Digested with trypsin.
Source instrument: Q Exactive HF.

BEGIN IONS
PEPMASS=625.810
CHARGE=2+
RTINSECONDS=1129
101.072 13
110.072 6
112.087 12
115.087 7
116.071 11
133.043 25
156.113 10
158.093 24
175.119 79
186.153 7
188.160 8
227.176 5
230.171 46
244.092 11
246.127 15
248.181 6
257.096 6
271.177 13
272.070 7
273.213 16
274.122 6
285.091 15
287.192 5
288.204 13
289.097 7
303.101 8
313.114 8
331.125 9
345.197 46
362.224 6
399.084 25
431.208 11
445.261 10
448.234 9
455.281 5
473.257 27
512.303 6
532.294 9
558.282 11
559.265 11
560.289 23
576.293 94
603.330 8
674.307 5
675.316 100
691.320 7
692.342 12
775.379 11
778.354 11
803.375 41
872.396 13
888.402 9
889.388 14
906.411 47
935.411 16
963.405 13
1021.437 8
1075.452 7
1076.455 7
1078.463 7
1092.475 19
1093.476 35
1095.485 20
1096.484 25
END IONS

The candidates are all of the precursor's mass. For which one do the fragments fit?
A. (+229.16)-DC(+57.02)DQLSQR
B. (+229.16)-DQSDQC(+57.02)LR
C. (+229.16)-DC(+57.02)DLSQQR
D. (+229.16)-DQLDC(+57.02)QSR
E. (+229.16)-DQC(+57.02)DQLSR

B, which is (+229.16)-DQSDQC(+57.02)LR. Tally of matched b and y ions: 3 for A, 13 for B, 3 for C, 5 for D and 5 for E.

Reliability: good
Interpreted peaks: 101.072: Imm-Q; 112.087: Imm-R-NH3; 133.043: Imm-C(cam); 158.093: y1-NH3; 175.119: y1; 230.171: cleaved tag; 244.092: DQ internal; 246.127: C(+57.02)L-CO internal; 271.177: y2-NH3; 274.122: C(+57.02)L internal; 288.204: y2; 289.097: QC(+57.02) internal; 313.114: QSD-H2O internal; 331.125: QSD internal; 345.197: b1; 431.208: y3-NH3; 445.261: a2; 448.234: y3; 473.257: b2; 532.294: a3; 558.282: y4-H2O; 559.265: y4-NH3; 560.289: b3; 576.293: y4; 675.316: b4; 691.320: y5; 775.379: a5; 778.354: y6; 803.375: b5; 888.402: y7-H2O; 889.388: y7-NH3; 906.411: y7; 935.411: a6; 963.405: b6